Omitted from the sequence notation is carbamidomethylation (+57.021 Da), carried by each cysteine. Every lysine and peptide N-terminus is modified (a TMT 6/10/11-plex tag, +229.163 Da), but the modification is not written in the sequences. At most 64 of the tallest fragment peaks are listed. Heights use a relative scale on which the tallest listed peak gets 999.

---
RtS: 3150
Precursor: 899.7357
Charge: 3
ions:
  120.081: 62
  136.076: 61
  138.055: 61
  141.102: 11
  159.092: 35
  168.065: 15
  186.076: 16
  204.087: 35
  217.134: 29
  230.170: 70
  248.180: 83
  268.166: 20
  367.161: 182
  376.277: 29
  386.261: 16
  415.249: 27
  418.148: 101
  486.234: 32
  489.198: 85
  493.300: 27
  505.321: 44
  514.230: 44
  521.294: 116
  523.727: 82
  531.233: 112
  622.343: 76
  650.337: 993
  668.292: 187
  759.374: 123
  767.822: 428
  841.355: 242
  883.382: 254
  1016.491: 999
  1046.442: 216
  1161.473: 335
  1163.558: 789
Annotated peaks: y2 418.15, y3 531.23, y4 668.29, y6 883.38, y7 1046.44, y7++ 523.73, y8 1161.47, y11++ 767.82, y12++ 841.36, b3 521.29, b4 650.34, b8 1016.49, b9 1163.56, a3 493.30, a4 622.34, internal PPGD 367.16, internal PFED 489.20, internal PPGDF 514.23, Imm-F 120.08, Imm-Y 136.08, intact tag 230.17
Proposed peptides:
- SGFEPPGDFPFEDYSQHIY[Phospho]R - almost certain, 99%
Mods: phosphorylation on Y19
Elemental formula: C119[13C]4H167N27[15N]O39P
Mass error: +2.4 ppm
Share of listed intensity explained: 90%
Cleavages seen: 10 of 19
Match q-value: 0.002
From protein: Formin-binding protein 1-like (FNBP1L, Q5T0N5)
Residues: 273-292
Neutral mass: 2696.185 Da
Residues whose order the peaks leave open: S1-F3, P5-D8, P10-E12, S15-Q16, Y19-R20

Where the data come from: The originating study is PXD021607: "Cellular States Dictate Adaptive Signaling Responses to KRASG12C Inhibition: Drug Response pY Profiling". The sample is from Homo sapiens. The sample: material: KRAS G12C lung cancer cell lines; genotype: KRAS G12C; extract: phosphotyrosine peptide enrichment (anti-pY-1000 and IMAC). Proteolytic enzyme: trypsin. Mass spectrometer: Q Exactive.